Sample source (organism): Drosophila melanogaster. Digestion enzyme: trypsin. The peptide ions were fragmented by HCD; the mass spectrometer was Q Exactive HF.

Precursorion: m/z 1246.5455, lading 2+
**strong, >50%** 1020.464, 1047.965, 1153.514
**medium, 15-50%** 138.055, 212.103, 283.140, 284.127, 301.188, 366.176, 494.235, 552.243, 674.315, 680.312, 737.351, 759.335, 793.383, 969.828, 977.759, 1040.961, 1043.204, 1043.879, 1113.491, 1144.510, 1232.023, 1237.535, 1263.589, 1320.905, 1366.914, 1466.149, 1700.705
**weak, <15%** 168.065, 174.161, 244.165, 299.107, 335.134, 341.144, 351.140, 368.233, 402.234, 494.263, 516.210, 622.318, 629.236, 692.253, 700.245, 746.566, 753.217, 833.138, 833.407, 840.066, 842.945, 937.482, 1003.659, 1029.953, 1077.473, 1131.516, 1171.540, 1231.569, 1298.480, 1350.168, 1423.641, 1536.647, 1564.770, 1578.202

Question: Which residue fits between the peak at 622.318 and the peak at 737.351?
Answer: A difference of 115.033 is observed; it matches aspartate (D), residue mass 115.027.

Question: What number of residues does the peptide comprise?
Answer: 24 residues long.

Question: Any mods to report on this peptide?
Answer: No reportable modification.

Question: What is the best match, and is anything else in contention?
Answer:
1. GEPNPGQIYDNTGEPGEDGYTGPK | 99%

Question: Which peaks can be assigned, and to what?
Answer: 212.10: int. PN | 244.17: y2+ | 283.14: int. PGQ | 284.13: b3+ | 301.19: y3+ | 341.14: int. EPN | 366.18: int. PNPG | 402.23: y4+ | 494.24: int. PNPGQ | 552.24: b6+ | 622.32: y6+ | 674.32: int. PGQIYD | 737.35: y7+ | 793.38: b8+ | 1020.46: y10+ | 1047.97: y20++ | 1144.51: y22-H2O++ | 1153.51: y22++ | 1237.54: precursor-H2O++ | 1536.65: y15+